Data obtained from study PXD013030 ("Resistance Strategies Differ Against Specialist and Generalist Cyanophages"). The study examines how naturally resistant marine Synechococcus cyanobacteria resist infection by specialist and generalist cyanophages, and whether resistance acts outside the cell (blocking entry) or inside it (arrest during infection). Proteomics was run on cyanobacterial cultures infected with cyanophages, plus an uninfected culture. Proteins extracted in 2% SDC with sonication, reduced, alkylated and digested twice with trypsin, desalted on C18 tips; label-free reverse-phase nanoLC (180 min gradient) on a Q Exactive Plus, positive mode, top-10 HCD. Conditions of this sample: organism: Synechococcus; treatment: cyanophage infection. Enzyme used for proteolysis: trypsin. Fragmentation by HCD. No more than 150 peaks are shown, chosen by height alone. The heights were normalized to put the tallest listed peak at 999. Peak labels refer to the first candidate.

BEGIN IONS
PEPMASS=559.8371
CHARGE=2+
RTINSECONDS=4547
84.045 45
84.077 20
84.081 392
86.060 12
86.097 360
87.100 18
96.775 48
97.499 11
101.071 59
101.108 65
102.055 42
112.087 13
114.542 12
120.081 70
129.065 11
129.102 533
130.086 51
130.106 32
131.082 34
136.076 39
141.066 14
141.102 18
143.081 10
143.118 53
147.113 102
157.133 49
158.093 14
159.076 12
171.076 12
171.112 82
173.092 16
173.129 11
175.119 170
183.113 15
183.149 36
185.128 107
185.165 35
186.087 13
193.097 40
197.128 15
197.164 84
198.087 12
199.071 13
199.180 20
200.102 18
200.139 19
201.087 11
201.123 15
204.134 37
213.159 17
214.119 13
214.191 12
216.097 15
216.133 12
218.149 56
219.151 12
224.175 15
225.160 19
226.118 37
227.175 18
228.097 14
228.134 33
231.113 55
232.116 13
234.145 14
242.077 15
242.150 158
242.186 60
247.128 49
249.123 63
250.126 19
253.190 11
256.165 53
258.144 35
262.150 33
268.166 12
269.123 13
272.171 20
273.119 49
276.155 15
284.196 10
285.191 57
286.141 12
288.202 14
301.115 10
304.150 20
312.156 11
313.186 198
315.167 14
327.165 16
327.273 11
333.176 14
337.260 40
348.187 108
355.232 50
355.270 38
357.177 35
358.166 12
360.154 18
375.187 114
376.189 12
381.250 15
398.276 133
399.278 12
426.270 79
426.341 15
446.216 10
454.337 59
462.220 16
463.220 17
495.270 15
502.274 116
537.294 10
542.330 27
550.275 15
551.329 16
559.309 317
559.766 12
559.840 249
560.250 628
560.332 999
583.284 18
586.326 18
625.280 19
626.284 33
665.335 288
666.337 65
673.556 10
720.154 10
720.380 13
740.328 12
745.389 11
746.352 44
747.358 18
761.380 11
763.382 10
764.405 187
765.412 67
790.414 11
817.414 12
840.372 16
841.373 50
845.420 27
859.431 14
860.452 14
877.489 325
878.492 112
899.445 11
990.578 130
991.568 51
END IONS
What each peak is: {"175.119": "y1", "502.274": "y5", "665.335": "y6", "333.176": "y6^2+", "764.405": "y7", "877.489": "y8", "990.578": "y9", "242.186": "b2", "355.270": "b3", "454.337": "b4", "158.093": "y1-NH3", "224.175": "b2-H2O", "225.160": "b2-NH3", "337.260": "b3-H2O", "101.108": "a1", "214.191": "a2", "327.273": "a3", "426.341": "a4", "551.329": "precursor-NH3^2+", "559.840": "precursor^2+", "84.045": "imm(Q-NH3)", "84.081": "imm(K-NH3)", "86.097": "imm(L/I)", "101.071": "imm(Q)", "112.087": "imm(R-NH3)", "136.076": "imm(Y)", "87.100": "imm(L/I) M+1", "666.337": "y6 M+1", "765.412": "y7 M+1", "878.492": "y8 M+1"}
Assignment: KLLVYGAQAR (confident)
Formula: C51H87N15O13; Error: -1.0 ppm; Bonds covered: 6 of 9; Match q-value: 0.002; Precursor neutral mass: 1117.660 Da